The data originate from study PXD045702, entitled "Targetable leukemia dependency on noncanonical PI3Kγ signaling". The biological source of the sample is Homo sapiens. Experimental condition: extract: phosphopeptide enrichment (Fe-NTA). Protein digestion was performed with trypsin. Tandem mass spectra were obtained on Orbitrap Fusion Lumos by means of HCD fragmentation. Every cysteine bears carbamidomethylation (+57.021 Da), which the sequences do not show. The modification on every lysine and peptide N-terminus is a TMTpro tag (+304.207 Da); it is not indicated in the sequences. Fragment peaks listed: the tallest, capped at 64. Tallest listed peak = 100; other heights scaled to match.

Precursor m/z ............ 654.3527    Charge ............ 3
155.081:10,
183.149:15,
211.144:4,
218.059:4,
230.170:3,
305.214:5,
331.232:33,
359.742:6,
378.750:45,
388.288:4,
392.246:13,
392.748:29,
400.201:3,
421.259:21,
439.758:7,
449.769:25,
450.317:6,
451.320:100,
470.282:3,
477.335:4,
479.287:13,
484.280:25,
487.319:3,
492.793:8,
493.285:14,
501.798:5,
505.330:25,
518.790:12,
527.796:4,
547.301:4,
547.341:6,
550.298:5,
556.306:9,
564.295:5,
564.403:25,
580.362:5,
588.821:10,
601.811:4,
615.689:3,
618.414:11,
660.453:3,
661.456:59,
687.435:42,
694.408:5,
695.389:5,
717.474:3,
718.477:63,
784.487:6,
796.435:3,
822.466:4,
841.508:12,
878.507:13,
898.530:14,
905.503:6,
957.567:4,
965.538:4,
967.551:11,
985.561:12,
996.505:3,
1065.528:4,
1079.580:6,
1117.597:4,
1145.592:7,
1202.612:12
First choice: SILS(ph)PGGSCGPIK (prob. 99%)
Elemental formula: C70[13C]14H144N17[15N]4O27PS; Calculated mass: 1960.0350 Da; Precursor mass error: +0.6 ppm; Share of listed intensity explained: 63%; Backbone bonds with an ion: 11 of 12; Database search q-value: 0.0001; From protein: General transcription factor II-I (GTF2I, P78347); Residues the ladder does not order: none
Fragment annotation: 155.08 -> internal PG, 183.15 -> internal PI-CO, 211.14 -> internal PI, 218.06 -> internal CG, 305.21 -> intact tag, 331.23 -> y(3) 2+, 359.74 -> y(4) 2+, 392.25 -> b(1), 439.76 -> y(5) 2+, 451.32 -> y(1), 477.34 -> a(2), 487.32 -> b(2)-H2O, 505.33 -> b(2), 564.40 -> y(2), 588.82 -> y(9) 2+, 618.41 -> b(3), 661.46 -> y(3), 687.44 -> b(4)-H3PO4, 718.48 -> y(4), 784.49 -> b(5)-H3PO4, 841.51 -> b(6)-H3PO4, 878.51 -> y(5), 898.53 -> b(7)-H3PO4, 965.54 -> y(6), 985.56 -> b(8)-H3PO4, 996.51 -> b(7), 1065.53 -> b(8)-H2O, 1079.58 -> y(8), 1145.59 -> b(9)-H3PO4, 1202.61 -> b(10)-H3PO4